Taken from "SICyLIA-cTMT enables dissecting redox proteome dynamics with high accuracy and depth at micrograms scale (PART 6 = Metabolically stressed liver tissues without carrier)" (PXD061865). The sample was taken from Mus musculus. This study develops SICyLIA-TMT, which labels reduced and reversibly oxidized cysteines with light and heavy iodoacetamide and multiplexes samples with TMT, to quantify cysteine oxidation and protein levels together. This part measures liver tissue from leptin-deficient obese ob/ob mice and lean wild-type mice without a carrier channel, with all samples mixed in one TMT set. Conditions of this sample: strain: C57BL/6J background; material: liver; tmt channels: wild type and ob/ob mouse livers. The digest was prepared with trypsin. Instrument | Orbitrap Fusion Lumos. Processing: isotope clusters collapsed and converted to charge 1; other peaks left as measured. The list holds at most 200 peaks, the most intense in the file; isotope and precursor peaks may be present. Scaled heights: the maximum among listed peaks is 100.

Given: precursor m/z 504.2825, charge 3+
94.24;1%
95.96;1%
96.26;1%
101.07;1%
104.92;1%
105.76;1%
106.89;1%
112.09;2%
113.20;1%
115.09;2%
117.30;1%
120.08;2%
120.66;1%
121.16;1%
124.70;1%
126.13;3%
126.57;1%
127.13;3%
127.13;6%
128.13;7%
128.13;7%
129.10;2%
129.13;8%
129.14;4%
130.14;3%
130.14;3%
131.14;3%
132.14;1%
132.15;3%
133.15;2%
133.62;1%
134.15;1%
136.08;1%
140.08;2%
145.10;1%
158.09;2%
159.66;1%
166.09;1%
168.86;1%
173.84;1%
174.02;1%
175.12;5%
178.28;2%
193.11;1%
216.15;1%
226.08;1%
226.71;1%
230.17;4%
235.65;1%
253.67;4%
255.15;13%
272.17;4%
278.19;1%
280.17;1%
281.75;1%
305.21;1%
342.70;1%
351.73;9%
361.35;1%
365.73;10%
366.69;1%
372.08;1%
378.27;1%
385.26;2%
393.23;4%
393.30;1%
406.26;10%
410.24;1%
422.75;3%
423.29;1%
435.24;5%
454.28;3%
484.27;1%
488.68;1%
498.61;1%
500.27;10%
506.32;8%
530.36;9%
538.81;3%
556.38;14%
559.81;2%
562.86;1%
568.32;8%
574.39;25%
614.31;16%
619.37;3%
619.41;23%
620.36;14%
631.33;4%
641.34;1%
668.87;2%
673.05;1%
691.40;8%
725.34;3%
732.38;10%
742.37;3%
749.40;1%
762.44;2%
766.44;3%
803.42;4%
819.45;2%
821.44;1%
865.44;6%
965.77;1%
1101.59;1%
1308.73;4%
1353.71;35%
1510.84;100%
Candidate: [+229.1629]-YLNAATGRPYR
Probability correct: 95%
Calculated mass: 1509.8255 Da; Explained intensity: 46%; Backbone bonds with an ion: 7 of 10; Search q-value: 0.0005; Protein's organism: Mus musculus; Precursor neutral mass: 1509.826 Da; Residues whose order the peaks leave open: T6-R8, P9-Y10
Explained peaks: 1510.84 = precursor+, 620.36 = b3+, 732.38 = y6-NH3+, 506.32 = b2+, 129.13 = tag reporter, 691.40 = b4+, 128.13 = tag reporter, 128.13 = tag reporter, 127.13 = tag reporter, 435.24 = y3+, 175.12 = y1+, 230.17 = tag ion, 803.42 = y7-NH3+, 631.33 = y5-NH3+, 129.14 = tag reporter, 393.23 = b1+, 130.14 = tag reporter, 131.14 = tag reporter, 130.14 = tag reporter, 126.13 = tag reporter, 127.13 = tag reporter, 538.81 = b8++, 158.09 = y1-NH3+, 559.81 = y10++, 762.44 = b5+, 668.87 = b10++, 112.09 = Imm-R-NH3, 749.40 = y6+, 1101.59 = y10-NH3+, 498.61 = precursor-NH3+++, 366.69 = y6-NH3++, 136.08 = Imm-Y, 132.14 = tag reporter iso1